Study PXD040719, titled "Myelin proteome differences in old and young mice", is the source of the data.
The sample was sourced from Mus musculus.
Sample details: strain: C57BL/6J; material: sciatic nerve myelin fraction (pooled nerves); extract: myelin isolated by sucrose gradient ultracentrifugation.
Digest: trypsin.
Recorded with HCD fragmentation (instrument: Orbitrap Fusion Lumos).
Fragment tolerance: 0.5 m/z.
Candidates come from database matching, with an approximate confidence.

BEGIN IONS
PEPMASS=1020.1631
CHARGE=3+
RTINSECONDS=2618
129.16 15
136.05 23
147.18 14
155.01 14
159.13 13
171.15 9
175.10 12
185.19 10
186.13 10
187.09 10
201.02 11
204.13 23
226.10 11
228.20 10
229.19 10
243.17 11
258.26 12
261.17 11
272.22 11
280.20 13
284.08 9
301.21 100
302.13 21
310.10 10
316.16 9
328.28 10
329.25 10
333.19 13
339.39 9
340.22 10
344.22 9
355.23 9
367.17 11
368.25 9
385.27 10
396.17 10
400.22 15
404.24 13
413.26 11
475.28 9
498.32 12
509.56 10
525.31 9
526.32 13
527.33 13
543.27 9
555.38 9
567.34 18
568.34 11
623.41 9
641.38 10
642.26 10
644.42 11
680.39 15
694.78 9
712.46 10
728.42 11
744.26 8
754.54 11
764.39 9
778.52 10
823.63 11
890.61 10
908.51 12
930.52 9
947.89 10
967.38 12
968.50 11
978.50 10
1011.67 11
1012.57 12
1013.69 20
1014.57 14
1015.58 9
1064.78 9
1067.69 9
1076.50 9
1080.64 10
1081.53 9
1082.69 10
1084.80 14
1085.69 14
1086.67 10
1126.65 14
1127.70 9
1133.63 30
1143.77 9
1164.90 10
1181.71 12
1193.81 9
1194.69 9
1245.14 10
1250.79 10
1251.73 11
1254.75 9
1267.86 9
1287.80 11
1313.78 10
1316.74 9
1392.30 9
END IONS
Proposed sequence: KPVIAAVN(+0.98)GYALGGGCELAMMCDIIYAGEK
How sure: 0.80
Observed mass: 3057.467 Da
Peak assignments: 129.16 (y1-18), 136.05 (Y immonium), 147.18 (y1), 226.10 (b2), 316.16 (y3-17), 333.19 (y3), 340.22 (b7^2+), 404.24 (y4), 567.34 (y5), 680.39 (y6), 908.51 (y8), 1392.30 (b28^2+)